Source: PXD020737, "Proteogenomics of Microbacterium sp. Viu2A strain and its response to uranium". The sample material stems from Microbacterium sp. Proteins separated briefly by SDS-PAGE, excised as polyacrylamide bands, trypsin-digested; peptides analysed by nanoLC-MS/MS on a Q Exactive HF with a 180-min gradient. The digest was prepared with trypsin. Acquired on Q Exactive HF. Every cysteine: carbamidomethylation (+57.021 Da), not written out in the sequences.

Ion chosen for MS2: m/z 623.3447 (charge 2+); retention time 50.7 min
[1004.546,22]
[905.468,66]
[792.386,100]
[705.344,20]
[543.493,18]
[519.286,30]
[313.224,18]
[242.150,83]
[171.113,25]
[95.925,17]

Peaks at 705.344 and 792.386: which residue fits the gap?
The spacing of 87.042 matches serine (S), whose residue mass is 87.032.

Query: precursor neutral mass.
Neutral mass: 1244.675 Da; formula: (m/z − 1.00728) × 2.

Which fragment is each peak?
519.286 y5, 705.344 y7, 792.386 y8, 905.468 y9, 1004.546 y10, 171.113 b2, 242.150 b3

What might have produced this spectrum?
LGAVLSADGSTVR (almost certain)